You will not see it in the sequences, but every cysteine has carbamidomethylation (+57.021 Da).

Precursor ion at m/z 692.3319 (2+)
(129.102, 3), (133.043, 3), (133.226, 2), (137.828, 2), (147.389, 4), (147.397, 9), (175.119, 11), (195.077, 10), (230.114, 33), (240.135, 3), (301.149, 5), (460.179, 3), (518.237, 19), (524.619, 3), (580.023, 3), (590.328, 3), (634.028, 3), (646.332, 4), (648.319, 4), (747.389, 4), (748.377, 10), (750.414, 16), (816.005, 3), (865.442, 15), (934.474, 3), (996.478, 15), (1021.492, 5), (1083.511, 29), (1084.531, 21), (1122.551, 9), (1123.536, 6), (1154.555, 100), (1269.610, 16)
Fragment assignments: 175.119 y1, 750.414 y6, 865.442 y7, 996.478 y8, 1083.511 y9, 1154.555 y10, 230.114 b2, 301.149 b3
Potential peptides:
- TQASMDAEIVYR [firm]
Molecular formula: C58H94N16O21S | Precursor error: -0.6 ppm | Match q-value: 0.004 | Organism: Trichoplusia ni | Precursor neutral mass: 1382.649 Da | Residues the ladder does not order: T1-Q2, A7-Y11

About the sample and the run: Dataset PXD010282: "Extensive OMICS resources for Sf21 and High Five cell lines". The study covers Spodoptera frugiperda and Trichoplusia ni. Conditions of this sample: strain: High Five; material: cells; extract: tryptic peptides, high pH reversed-phase prefractionated; method: MaxQuant Andromeda peak list, HCD FTMS. Digested with trypsin. These are deconvoluted peaks, so an ion of higher charge, the precursor included, can appear at its 1+ m/z.